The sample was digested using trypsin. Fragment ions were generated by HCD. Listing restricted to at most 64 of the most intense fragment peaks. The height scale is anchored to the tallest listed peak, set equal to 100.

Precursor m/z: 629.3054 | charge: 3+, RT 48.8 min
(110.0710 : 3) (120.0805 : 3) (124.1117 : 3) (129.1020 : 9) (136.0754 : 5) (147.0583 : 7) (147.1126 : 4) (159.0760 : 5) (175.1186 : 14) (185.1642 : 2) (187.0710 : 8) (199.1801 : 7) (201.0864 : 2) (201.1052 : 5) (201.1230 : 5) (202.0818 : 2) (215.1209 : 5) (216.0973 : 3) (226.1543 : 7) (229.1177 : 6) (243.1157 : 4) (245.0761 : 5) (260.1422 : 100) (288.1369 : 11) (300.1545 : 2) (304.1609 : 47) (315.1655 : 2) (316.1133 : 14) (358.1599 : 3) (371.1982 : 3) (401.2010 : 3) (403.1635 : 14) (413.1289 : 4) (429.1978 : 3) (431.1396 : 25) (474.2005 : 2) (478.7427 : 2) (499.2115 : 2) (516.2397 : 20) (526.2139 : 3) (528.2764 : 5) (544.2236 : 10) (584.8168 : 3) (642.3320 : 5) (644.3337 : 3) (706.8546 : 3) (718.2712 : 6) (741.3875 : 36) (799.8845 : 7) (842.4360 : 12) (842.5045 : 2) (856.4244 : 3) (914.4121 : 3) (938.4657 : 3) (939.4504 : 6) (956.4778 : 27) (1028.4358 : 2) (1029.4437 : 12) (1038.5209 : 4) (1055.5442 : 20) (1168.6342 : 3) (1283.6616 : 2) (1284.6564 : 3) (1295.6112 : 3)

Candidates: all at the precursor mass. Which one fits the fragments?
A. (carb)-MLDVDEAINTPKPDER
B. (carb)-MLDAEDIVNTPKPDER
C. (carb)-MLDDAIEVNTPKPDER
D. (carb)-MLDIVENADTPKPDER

Candidate B: (carb)-MLDAEDIVNTPKPDER.

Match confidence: 99%
Fragment assignments:
ion	m/z
y1	175.1186
y2	304.1609
y4	516.2397
y5	644.3337
y6	741.3875
y6²⁺	371.1982
y7	842.4360
y8	956.4778
y8²⁺	478.7427
y9	1055.5442
y9²⁺	528.2764
y10	1168.6342
y10²⁺	584.8168
y11	1283.6616
y11²⁺	642.3320
y12²⁺	706.8546
y14²⁺	799.8845
y15²⁺	856.4244
b2	288.1369
b3	403.1635
b4	474.2005
b6	718.2712
y4-NH3	499.2115
y8-H2O	938.4657
y8-NH3	939.4504
y9-NH3	1038.5209
a1	147.0583
a2	260.1422
int. DA-CO	159.0760
int. DA	187.0710
int. AE	201.0864
int. LD-CO	201.1230
int. NT	216.0973
int. PK	226.1543
int. LD	229.1177
int. ED	245.0761
int. LDA	300.1545
int. VNT	315.1655
int. DAE	316.1133
int. EDI	358.1599
int. LDAE	429.1978
int. DAED	431.1396
y11 13C	1284.6564